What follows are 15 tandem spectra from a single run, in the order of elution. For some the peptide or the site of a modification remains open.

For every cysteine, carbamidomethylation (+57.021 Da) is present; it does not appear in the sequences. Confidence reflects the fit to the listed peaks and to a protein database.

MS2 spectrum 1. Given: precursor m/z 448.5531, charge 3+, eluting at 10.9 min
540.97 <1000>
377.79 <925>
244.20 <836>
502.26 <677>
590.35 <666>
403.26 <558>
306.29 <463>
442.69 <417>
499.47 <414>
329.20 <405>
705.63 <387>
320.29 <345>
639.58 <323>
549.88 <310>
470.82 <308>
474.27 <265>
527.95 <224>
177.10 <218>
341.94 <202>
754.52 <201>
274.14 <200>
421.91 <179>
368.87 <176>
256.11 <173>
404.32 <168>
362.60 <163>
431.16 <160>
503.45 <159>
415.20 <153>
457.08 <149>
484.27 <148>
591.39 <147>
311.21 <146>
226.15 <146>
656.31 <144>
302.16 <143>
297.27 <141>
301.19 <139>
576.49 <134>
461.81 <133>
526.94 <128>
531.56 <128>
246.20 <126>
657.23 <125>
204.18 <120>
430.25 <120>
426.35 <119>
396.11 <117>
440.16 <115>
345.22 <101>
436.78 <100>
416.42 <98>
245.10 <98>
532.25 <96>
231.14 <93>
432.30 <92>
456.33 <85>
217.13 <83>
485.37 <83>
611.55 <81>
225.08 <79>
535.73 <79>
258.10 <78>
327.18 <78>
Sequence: RGGSGSHN(deam)WGTVK [99%]
Identified fragments: 246.20 y2, 320.29 b7(2+), 377.79 b8(2+) or y11(3+), 415.20 b5, 421.91 y7(2+), 442.69 parent-H2O(3+), 470.82 b9(2+), 499.47 b10(2+), 502.26 b6, 503.45 b6+i, 549.88 b11(2+), 590.35 y5, 591.39 y5+i, 639.58 b7, 705.63 y6, 754.52 b8

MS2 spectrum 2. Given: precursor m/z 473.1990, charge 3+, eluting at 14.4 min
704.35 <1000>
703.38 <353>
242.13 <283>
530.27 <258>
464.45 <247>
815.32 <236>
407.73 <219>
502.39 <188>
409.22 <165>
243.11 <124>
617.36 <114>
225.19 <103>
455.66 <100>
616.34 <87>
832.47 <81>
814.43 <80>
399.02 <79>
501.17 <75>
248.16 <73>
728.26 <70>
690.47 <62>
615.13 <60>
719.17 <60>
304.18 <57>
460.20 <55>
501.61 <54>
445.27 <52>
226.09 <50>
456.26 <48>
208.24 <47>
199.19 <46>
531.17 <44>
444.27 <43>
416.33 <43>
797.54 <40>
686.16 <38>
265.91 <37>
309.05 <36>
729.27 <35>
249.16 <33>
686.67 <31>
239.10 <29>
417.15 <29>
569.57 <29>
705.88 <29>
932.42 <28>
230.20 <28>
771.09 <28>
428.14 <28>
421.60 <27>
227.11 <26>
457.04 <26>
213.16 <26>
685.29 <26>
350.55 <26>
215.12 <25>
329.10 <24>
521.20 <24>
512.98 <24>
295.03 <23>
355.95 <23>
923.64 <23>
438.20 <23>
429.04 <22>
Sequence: SCTHELCPEER [60%]
Identified fragments: 248.16 b2, 304.18 y2, 530.27 y4, 531.17 y4+i, 615.13 b5, 728.26 b6, 729.27 b6+i, 932.42 y7

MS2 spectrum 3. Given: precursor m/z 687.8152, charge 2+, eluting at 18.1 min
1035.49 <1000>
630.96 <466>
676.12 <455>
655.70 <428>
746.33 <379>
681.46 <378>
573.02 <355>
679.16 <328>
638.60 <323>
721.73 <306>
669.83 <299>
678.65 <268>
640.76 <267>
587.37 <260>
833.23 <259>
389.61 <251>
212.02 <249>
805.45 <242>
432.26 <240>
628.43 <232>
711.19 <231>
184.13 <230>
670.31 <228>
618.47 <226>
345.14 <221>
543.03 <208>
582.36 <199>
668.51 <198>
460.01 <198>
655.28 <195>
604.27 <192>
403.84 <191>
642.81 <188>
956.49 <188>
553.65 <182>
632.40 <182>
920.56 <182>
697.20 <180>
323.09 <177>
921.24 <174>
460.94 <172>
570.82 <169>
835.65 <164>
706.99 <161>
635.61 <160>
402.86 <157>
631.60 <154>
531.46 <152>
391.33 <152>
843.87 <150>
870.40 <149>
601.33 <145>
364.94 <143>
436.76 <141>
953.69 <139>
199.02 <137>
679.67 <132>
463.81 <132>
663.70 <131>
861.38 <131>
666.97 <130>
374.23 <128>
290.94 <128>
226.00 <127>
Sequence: NPQN(deam)SSQSADGLR [98%]
Identified fragments: 184.13 a2, 212.02 b2, 323.09 b3-NH3, 345.14 y3, 460.01 y4, 582.36 y11(2+), 630.96 y12(2+), 679.16 parent-H2O(2+), 746.33 y7, 833.23 y8, 920.56 y9, 1035.49 y10

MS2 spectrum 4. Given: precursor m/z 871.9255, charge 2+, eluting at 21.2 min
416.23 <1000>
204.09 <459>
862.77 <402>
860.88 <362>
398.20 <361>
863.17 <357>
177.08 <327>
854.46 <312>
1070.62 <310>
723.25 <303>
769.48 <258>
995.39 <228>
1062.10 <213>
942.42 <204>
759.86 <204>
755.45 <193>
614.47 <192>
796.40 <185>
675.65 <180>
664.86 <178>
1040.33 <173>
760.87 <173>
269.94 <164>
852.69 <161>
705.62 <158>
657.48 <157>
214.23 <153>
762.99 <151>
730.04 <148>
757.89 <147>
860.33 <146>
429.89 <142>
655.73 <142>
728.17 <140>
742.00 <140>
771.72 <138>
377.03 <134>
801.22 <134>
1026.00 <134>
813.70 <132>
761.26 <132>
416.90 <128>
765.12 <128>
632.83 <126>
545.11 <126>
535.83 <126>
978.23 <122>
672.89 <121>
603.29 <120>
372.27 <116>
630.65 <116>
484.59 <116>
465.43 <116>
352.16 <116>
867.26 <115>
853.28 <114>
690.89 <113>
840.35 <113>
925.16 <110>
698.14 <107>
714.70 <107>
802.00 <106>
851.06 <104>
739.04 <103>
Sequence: GFQPSRPTAQQEPDGK [98%]
Identified fragments: 177.08 a2, 204.09 y2, 398.20 y4-H2O, 416.23 y4, 535.83 y10(2+) or b10(2+), 545.11 y5, 657.48 y12(2+), 801.22 y7, 854.46 b8-NH3 or y8-H2O, 862.77 parent-H2O(2+), 942.42 b9, 1070.62 y10

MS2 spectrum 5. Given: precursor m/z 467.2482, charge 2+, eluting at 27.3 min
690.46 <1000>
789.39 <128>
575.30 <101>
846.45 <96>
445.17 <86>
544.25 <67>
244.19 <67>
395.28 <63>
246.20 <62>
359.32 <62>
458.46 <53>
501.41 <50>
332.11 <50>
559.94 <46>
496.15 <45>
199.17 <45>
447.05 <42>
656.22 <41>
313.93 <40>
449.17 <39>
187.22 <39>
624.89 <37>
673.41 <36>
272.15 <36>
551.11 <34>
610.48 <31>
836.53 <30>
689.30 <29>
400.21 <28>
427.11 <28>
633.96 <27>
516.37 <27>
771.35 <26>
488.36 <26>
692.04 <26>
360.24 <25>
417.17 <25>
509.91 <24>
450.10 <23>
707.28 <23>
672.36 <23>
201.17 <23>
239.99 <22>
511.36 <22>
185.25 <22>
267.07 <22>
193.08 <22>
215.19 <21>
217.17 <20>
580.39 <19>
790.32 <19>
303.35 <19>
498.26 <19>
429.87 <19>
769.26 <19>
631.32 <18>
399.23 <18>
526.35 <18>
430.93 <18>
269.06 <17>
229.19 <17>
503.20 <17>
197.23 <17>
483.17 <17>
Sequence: SGVN(deam)SELVK [98%]
Identified fragments: 244.19 b3, 246.20 y2, 359.32 y3, 488.36 y4, 575.30 b6 or y5, 672.36 y6-H2O, 673.41 y6-NH3, 690.46 y6, 789.39 y7, 790.32 y7+i, 846.45 y8

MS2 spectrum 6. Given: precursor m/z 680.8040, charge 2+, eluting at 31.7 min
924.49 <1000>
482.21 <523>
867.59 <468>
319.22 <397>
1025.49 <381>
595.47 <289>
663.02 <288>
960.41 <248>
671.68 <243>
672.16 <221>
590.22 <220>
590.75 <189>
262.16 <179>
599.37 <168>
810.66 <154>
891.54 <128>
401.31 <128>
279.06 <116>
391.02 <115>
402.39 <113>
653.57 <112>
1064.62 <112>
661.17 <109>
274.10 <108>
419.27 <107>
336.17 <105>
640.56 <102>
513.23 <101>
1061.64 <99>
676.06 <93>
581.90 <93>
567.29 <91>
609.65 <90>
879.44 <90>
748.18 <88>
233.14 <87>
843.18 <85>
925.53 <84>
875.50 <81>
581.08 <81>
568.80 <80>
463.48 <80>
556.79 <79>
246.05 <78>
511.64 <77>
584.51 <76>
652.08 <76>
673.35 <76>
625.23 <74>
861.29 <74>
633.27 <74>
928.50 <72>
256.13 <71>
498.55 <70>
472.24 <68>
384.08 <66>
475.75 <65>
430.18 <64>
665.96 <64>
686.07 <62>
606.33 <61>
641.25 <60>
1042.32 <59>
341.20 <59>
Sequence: YN(deam)GTGGQSIYGDK [98%]
Identified fragments: 262.16 y2 or b2-NH3, 279.06 b2, 319.22 y3, 336.17 b3, 419.27 b4-H2O, 482.21 y4, 513.23 y10(2+), 595.47 y5, 599.37 y12(2+), 661.17 b7-H2O, 671.68 parent-H2O(2+), 810.66 y7, 861.29 b9-H2O, 867.59 y8, 879.44 b9, 924.49 y9, 925.53 y9+i, 1025.49 y10, 1042.32 b10, 1064.62 y11-H2O

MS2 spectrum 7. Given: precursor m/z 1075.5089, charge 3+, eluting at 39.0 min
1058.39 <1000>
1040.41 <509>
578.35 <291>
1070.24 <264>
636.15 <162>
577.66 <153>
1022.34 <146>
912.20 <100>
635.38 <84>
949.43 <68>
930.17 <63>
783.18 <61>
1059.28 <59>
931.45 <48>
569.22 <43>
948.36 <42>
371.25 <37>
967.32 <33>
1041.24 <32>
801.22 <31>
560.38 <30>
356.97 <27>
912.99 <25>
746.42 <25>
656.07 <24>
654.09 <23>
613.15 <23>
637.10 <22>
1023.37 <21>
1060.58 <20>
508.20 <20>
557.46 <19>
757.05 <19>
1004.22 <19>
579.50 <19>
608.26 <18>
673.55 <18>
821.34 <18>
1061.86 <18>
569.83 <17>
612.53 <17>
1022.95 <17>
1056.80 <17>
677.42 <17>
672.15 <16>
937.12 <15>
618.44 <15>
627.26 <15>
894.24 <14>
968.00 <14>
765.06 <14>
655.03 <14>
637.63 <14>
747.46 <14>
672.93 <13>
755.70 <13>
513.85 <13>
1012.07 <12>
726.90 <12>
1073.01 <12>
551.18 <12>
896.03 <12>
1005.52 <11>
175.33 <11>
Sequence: RPQYSNPPVQGEVMEGADN(deam)QGAGEQGRPVR [80%]; or RPQYSNPPVQGEVMEGADNQ(deam)GAGEQGRPVR [5%]
Identified fragments under the best match: 356.97 y6(2+), 371.25 y3, 577.66 y11(2+), 635.38 y12(2+), 746.42 b6, 747.46 b6+i, 912.20 b17-H2O(2+), 1022.34 b9-NH3

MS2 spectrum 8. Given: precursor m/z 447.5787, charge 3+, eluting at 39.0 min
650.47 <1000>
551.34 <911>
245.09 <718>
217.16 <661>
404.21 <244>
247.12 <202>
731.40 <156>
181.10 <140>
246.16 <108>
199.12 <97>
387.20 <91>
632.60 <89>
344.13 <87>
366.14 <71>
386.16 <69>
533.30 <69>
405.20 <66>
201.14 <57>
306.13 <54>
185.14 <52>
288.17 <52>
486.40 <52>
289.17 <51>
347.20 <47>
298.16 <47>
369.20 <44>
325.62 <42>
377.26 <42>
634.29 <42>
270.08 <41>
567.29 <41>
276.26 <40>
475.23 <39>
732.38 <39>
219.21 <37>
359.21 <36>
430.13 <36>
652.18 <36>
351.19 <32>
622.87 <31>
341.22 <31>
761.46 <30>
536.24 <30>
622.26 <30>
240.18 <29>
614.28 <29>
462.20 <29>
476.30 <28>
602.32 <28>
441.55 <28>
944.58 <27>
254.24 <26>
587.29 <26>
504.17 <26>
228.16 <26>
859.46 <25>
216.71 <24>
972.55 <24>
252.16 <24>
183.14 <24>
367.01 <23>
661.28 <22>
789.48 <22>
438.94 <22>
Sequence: PATVLKPGDWEK [90%]
Identified fragments: 252.16 b3-H2O, 270.08 b3, 276.26 y2, 351.19 b4-H2O, 366.14 y6(2+), 369.20 b4, 462.20 y3, 533.30 b10(2+), 634.29 y5, 731.40 y6, 732.38 y6+i, 859.46 y7, 972.55 y8

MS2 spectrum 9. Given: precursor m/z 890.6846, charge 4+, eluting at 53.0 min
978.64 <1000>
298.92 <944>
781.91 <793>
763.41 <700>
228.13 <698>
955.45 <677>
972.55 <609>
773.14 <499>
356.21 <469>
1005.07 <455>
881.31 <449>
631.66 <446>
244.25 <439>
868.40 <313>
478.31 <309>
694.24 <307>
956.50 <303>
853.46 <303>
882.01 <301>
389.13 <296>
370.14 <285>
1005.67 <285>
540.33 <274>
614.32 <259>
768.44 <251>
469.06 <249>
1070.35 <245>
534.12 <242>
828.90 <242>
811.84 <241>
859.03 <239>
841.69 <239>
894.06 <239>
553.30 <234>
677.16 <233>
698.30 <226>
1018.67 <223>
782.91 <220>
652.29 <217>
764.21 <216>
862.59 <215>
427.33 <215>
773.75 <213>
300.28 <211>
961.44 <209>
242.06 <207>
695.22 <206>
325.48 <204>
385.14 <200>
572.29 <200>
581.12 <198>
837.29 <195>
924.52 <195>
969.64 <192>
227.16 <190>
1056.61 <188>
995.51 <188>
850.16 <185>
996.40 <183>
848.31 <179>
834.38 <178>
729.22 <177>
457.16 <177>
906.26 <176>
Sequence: INAAVASPEAASNQPEAASTHPVTTSTPEDLEQPK isolated at M+1 [80%]; or INAAVASPEAASN(deam)QPEAASTHPVTTSTPEDLEQPK [10%]
Identified fragments under the best match: 227.16 y2-NH3, 228.13 b2, 244.25 y2, 370.14 b4, 478.31 y8(2+), 540.33 b6, 572.29 y10(2+), 614.32 y5, 729.22 y6, 811.84 b17(2+), 853.46 b9, 924.52 b10, 955.45 y8, 956.50 y8+i, 969.64 y18(2+), 995.51 b11, 1005.07 y19(2+), 1056.61 y9

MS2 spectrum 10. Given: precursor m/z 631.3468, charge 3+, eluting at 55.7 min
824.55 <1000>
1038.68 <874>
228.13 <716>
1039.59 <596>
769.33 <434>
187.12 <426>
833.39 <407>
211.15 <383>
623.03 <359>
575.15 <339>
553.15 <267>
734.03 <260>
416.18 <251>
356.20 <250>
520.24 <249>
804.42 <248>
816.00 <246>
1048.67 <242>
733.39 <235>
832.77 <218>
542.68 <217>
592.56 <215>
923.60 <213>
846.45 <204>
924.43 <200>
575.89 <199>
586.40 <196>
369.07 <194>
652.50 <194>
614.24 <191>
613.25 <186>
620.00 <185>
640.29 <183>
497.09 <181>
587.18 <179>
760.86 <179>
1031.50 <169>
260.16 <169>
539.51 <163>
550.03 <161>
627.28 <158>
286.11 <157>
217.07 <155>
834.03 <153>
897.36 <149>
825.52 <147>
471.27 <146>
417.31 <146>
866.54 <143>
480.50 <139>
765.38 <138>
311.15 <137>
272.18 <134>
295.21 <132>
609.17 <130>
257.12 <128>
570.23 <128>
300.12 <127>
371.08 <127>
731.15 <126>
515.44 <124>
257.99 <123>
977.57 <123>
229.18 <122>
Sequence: VQQAGELQN(deam)GTLVHGVLK [95%]
Identified fragments: 211.15 b2-NH3, 228.13 b2, 260.16 y2, 356.20 b3, 416.18 y4, 553.15 y5, 613.25 b6, 640.29 y12(2+), 652.50 y6, 733.39 y14(2+), 765.38 y7, 769.33 y15(2+), 833.39 y16(2+), 866.54 y8, 897.36 y17(2+), 923.60 y9, 1038.68 y10, 1039.59 y10+i

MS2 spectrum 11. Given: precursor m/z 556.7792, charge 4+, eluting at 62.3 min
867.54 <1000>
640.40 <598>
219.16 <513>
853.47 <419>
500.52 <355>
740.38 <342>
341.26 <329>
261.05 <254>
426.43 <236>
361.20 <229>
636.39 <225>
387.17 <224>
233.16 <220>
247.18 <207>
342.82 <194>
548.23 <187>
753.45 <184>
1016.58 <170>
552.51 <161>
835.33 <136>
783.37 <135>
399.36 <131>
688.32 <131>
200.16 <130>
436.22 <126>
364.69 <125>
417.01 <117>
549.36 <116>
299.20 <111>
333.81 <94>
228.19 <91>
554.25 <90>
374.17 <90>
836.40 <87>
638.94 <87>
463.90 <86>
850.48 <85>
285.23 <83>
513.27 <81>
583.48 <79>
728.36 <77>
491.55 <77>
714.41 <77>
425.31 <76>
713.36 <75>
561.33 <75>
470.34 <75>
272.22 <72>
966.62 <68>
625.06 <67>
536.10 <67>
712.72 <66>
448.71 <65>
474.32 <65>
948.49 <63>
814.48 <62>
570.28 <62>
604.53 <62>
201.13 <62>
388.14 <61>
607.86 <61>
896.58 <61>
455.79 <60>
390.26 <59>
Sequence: RN(deam)GMHSLIATGHLFSVDPDR [95%]
Identified fragments: 299.20 b5(2+), 342.82 b6(2+), 387.17 y3, 388.14 y3+i, 399.36 b7(2+), 426.43 b12(3+), 455.79 b8(2+), 552.51 parent-H2O(4+), 561.33 b11-H2O(2+), 570.28 b11(2+), 638.94 b12(2+), 688.32 y6, 714.41 y13(2+), 814.48 y15(2+), 835.33 y7, 836.40 y7+i, 1016.58 b19-H2O(2+)

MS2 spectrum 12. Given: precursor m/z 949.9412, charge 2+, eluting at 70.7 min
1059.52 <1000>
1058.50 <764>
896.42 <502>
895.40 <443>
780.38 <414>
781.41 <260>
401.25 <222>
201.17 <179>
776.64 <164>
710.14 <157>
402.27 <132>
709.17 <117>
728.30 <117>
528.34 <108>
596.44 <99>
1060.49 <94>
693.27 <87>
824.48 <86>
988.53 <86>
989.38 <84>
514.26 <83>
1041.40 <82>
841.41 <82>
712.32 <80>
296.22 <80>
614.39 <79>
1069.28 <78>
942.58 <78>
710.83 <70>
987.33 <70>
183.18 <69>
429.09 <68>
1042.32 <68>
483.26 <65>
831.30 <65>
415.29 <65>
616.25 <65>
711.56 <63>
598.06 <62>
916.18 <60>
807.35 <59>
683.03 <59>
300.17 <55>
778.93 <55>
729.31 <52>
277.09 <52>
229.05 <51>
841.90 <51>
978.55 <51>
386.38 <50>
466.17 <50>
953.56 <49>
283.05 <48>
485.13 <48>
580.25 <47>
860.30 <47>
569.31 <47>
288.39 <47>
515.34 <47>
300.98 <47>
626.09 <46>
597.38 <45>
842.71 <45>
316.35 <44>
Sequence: LSLDGQNIYN(deam)ACCTLR [90%]
Identified fragments: 183.18 b2-H2O, 201.17 b2, 296.22 b3-H2O, 401.25 a4, 596.44 b6-H2O, 614.39 b6, 709.17 y5, 728.30 b7, 729.31 b7+i, 780.38 y6, 781.41 y6+i, 824.48 b8-NH3, 841.41 b8, 895.40 y7, 1041.40 y8-NH3, 1042.32 y8-NH3+i, 1058.50 y8

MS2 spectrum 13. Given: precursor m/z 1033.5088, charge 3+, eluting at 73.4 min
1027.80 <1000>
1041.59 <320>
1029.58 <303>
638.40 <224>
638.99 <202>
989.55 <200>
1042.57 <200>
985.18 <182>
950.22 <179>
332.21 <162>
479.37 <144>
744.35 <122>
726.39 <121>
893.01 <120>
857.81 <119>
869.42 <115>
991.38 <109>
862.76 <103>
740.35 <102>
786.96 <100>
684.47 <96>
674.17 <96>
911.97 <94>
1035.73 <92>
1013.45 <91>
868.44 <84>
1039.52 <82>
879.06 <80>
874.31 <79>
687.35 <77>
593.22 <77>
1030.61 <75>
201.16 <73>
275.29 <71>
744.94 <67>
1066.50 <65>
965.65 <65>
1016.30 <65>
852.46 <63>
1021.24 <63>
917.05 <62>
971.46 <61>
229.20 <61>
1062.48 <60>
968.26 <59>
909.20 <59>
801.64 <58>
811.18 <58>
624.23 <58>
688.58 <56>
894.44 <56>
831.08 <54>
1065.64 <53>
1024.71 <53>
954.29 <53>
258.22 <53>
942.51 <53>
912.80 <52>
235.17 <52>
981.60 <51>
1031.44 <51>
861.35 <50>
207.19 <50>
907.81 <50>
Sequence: EVLADRPLFPHVLCHNCAVEFNFGQK isolated at M+1 [55%]; or EVLADRPLFPHVLCHN(deam)CAVEFNFGQK [35%]
Identified fragments under the best match: 201.16 a2, 229.20 b2, 258.22 y2-NH3, 275.29 y2, 332.21 y3, 479.37 y4, 638.40 b11(2+), 684.47 b6, 740.35 y6, 744.35 b13(2+), 786.96 b20(3+), 857.81 y21(3+), 862.76 y14(2+), 869.42 y7, 893.01 b15(2+), 894.44 b8, 911.97 y15(2+), 950.22 b16(2+), 1039.52 y9, 1041.59 b9, 1042.57 b9+i, 1065.64 b18(2+)

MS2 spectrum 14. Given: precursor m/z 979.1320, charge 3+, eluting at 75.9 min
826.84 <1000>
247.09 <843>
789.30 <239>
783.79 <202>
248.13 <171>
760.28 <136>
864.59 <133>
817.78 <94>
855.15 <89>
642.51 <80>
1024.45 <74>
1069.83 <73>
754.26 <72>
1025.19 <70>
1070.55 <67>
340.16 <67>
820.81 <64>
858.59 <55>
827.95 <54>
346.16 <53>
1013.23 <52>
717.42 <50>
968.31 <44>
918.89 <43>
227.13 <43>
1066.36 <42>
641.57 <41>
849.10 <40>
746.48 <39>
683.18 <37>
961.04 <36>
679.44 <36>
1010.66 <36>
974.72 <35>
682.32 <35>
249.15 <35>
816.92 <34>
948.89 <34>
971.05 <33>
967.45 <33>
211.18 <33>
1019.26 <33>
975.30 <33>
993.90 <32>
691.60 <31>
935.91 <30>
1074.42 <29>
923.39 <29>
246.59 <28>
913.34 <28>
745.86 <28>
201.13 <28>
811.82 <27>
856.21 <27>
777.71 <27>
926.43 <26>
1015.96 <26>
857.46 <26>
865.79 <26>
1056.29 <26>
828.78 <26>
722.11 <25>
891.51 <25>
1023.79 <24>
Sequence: IPEINSSDMSAHVTSPSGHVTEAEIVPM [90%]
Identified fragments: 211.18 b2, 247.09 y2, 340.16 b3, 346.16 y3, 783.79 b23(3+)

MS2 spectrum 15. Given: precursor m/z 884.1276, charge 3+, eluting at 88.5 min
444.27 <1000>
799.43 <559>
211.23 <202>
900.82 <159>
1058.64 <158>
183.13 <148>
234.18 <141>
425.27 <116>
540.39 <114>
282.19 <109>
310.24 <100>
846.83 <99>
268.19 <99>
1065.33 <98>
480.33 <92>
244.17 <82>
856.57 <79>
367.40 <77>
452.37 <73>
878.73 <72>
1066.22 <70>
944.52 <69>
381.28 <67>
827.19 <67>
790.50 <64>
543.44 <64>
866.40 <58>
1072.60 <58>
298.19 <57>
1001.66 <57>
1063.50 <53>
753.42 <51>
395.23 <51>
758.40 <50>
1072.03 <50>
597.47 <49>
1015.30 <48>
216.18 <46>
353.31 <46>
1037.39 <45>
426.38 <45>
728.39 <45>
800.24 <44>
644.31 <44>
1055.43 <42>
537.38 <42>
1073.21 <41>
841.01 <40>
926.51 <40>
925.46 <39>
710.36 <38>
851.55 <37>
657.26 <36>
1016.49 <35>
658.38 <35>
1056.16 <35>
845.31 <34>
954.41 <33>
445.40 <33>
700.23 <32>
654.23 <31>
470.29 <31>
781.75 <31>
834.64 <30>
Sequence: IPALLNTQPMLQLEYTATDRHPQ [99%]
Identified fragments: 183.13 a2, 211.23 b2, 244.17 y2, 282.19 b3, 381.28 y3, 395.23 b4, 444.27 y11(3+), 480.33 a5, 537.38 y4, 540.39 b10(2+), 753.42 y6, 846.83 y22(3+), 851.55 b8, 900.82 y15(2+), 925.46 y8, 1072.03 y18(2+)

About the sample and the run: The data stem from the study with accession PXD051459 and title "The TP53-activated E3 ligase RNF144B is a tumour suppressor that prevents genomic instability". The sample is from Mus musculus. Sample conditions: material: oncogene-expressing (E1A, HRas G12V) mouse embryonic fibroblasts; genotype: control shRNA (Renilla); medium: DMEM with 10% FBS. The enzyme used for digestion was trypsin. Acquisition: HCD on Orbitrap Eclipse. Low-resolution MS/MS; allow 0.5 m/z on fragment masses.